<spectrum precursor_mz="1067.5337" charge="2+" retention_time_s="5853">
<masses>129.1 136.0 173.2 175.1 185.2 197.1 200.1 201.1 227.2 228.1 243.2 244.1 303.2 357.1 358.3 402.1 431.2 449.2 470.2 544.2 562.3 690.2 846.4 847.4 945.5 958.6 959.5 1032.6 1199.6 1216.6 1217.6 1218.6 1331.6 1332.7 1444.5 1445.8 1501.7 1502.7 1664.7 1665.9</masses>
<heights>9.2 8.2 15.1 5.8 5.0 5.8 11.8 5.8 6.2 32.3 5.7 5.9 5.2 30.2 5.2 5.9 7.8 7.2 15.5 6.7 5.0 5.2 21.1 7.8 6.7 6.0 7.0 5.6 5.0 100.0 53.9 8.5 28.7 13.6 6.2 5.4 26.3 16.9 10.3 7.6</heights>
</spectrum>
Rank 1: NLELYGLDPSSVGNMLQQR [99%]
Formula: C91H148N26O31S | Explained intensity: 81% | Species: Xenopus laevis | Order not shown by the fragments: N1-L2, P9-S10, G13-M15
Peak identities: 1216.6 = y11, 1217.6 = y11 iso1, 228.1 = b2, 357.1 = b3, 1331.6 = y12, 1501.7 = y14, 846.4 = y7, 1502.7 = y14 iso1, 470.2 = b4, 1332.7 = y12 iso1, 200.1 = a2, 1664.7 = y15, 136.0 = immonium Y, 847.4 = y7 iso1, 431.2 = y3, 1665.9 = y15 iso1, 544.2 = y4, 945.5 = y8, 1444.5 = y13, 175.1 = y1, 1032.6 = y9, 358.3 = b3 iso1, 303.2 = y2, 690.2 = b6, 1199.6 = y11-NH3

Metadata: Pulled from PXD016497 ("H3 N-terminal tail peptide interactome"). Sample from Xenopus laevis. Experimental condition: material: egg extract; extract: biotinylated H3.3 N-terminal tail peptide pull-down, streptavidin beads. The digestion used trypsin. The spectra come from Orbitrap Fusion, and fragmentation was by HCD. Fragment tolerance: 0.5 m/z.